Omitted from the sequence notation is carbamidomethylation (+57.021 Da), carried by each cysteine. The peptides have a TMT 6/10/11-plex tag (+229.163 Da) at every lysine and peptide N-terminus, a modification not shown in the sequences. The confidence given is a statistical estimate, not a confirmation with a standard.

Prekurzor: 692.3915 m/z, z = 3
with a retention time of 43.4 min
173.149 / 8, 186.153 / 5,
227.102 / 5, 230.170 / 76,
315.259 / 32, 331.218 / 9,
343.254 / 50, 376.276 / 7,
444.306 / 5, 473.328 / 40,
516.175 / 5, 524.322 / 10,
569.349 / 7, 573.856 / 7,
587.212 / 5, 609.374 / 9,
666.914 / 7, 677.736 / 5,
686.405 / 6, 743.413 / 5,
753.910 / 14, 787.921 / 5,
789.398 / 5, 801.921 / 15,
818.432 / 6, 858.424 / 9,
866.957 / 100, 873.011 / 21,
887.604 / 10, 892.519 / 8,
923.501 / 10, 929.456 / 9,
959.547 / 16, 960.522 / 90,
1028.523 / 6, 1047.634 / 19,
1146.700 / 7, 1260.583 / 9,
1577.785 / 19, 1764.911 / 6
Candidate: LPECEAVCGKPK
Probability: 99%
Other contenders: none
Modified residues: only the fixed ones
Elemental formula: C82[13C]12H158N19[15N]3O25S2
Theoretical neutral mass: 2074.1524 Da
Error: +0.2 ppm
Backbone bonds with an ion: 9 of 11
What each peak is: [(376.276, "y1"), (473.328, "y2"), (887.604, "y4"), (444.306, "y4^2+"), (1047.634, "y5"), (524.322, "y5^2+"), (1146.700, "y6"), (573.856, "y6^2+"), (609.374, "y7^2+"), (753.910, "y9^2+"), (818.432, "y10^2+"), (866.957, "y11^2+"), (343.254, "b1"), (569.349, "b3"), (858.424, "b5"), (929.456, "b6"), (1028.523, "b7"), (801.921, "b10^2+"), (315.259, "a1"), (227.102, "internal-PE"), (516.175, "internal-PECE"), (587.212, "internal-PECEA"), (230.170, "whole tag")]

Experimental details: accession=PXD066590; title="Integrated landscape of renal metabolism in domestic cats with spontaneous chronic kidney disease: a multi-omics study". The biological source of the sample is Felis catus. For digestion, trypsin was used. The measurements were made on Orbitrap Fusion Lumos.